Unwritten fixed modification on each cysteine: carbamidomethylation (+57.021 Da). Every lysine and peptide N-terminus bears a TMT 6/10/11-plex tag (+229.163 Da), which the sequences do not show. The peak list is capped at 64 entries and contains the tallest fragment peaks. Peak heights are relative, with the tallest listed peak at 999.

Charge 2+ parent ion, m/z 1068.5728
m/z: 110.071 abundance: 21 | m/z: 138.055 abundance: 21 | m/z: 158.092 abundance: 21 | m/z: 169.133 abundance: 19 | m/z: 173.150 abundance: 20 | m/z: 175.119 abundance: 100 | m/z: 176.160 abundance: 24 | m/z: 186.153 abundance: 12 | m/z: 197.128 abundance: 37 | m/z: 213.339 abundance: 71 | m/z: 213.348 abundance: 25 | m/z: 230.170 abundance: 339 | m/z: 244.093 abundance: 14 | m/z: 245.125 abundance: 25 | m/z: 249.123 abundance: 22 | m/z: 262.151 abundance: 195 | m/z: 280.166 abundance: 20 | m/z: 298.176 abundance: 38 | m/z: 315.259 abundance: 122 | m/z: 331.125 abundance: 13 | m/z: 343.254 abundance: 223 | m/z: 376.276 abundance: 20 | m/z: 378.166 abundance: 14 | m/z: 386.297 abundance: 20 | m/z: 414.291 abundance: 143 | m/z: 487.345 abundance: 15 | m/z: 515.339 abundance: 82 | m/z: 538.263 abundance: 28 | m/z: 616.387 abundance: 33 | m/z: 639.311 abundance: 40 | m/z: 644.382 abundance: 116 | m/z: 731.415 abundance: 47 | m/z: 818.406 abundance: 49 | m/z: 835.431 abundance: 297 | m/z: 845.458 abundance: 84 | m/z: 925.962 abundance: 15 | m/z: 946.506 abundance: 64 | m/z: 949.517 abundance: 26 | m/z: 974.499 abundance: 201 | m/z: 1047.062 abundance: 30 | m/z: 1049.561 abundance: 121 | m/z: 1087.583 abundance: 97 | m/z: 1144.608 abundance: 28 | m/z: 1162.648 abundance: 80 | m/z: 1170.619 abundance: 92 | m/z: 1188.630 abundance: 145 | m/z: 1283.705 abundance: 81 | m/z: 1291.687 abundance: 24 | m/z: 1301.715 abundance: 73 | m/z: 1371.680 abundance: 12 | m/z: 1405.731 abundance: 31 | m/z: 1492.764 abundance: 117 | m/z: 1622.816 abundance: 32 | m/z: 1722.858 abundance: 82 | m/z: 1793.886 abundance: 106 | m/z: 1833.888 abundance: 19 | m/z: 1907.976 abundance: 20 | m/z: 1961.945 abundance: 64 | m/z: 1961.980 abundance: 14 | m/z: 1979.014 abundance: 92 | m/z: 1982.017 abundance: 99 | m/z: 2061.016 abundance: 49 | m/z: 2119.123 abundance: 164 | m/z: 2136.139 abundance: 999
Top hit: LATQ[+0.9840]SNEITIPVTFESR, 99%
Modifications: deamidation on Q4
Chemical formula: C91[13C]4H155N22[15N]O32
Error: -0.1 ppm
Cleavages seen: 14 of 16
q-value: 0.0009
Organism: Homo sapiens
Precursor neutral mass: 2135.131 Da
Order not fixed by the main ion series: P11-V12, F14-E15
Peak labels:
m/z: 110.071 abundance: 21 ion: none | m/z: 138.055 abundance: 21 ion: none | m/z: 158.092 abundance: 21 ion: y1-NH3 | m/z: 169.133 abundance: 19 ion: int PV-CO | m/z: 173.150 abundance: 20 ion: none | m/z: 175.119 abundance: 100 ion: y1 | m/z: 176.160 abundance: 24 ion: none | m/z: 186.153 abundance: 12 ion: none | m/z: 197.128 abundance: 37 ion: int PV | m/z: 213.339 abundance: 71 ion: none | m/z: 213.348 abundance: 25 ion: none | m/z: 230.170 abundance: 339 ion: cleaved tag | m/z: 244.093 abundance: 14 ion: int NE | m/z: 245.125 abundance: 25 ion: y2-NH3 | m/z: 249.123 abundance: 22 ion: int TF | m/z: 262.151 abundance: 195 ion: y2 | m/z: 280.166 abundance: 20 ion: int PVT-H2O | m/z: 298.176 abundance: 38 ion: int PVT | m/z: 315.259 abundance: 122 ion: a1 | m/z: 331.125 abundance: 13 ion: int Q[+0.9840]SN | m/z: 343.254 abundance: 223 ion: b1 | m/z: 376.276 abundance: 20 ion: none | m/z: 378.166 abundance: 14 ion: int TFE | m/z: 386.297 abundance: 20 ion: a2 | m/z: 414.291 abundance: 143 ion: b2 | m/z: 487.345 abundance: 15 ion: a3 | m/z: 515.339 abundance: 82 ion: b3 | m/z: 538.263 abundance: 28 ion: y4 | m/z: 616.387 abundance: 33 ion: a4 | m/z: 639.311 abundance: 40 ion: y5 | m/z: 644.382 abundance: 116 ion: b4 | m/z: 731.415 abundance: 47 ion: b5 | m/z: 818.406 abundance: 49 ion: y7-NH3 | m/z: 835.431 abundance: 297 ion: y7 | m/z: 845.458 abundance: 84 ion: b6 | m/z: 925.962 abundance: 15 ion: none | m/z: 946.506 abundance: 64 ion: a7 | m/z: 949.517 abundance: 26 ion: none | m/z: 974.499 abundance: 201 ion: b7 | m/z: 1047.062 abundance: 30 ion: none | m/z: 1049.561 abundance: 121 ion: y9 | m/z: 1087.583 abundance: 97 ion: b8 | m/z: 1144.608 abundance: 28 ion: none | m/z: 1162.648 abundance: 80 ion: y10 | m/z: 1170.619 abundance: 92 ion: b9-H2O | m/z: 1188.630 abundance: 145 ion: b9 | m/z: 1283.705 abundance: 81 ion: b10-H2O | m/z: 1291.687 abundance: 24 ion: y11 | m/z: 1301.715 abundance: 73 ion: b10 | m/z: 1371.680 abundance: 12 ion: none | m/z: 1405.731 abundance: 31 ion: y12 | m/z: 1492.764 abundance: 117 ion: y13 | m/z: 1622.816 abundance: 32 ion: none | m/z: 1722.858 abundance: 82 ion: y15 | m/z: 1793.886 abundance: 106 ion: y16 | m/z: 1833.888 abundance: 19 ion: none | m/z: 1907.976 abundance: 20 ion: none | m/z: 1961.945 abundance: 64 ion: none | m/z: 1961.980 abundance: 14 ion: none | m/z: 1979.014 abundance: 92 ion: none | m/z: 1982.017 abundance: 99 ion: none | m/z: 2061.016 abundance: 49 ion: none | m/z: 2119.123 abundance: 164 ion: none | m/z: 2136.139 abundance: 999 ion: p

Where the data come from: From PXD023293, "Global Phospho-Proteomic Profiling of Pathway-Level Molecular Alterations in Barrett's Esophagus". Biological source: Homo sapiens. Conditions of this sample: material: esophageal biopsy; multiplexed: Barrett's esophagus, paired adjacent normal and non-Barrett's control biopsies. The peptides result from digestion with trypsin. Instrument = Q Exactive HF-X. Note that fragments of known charge are reported as if singly charged.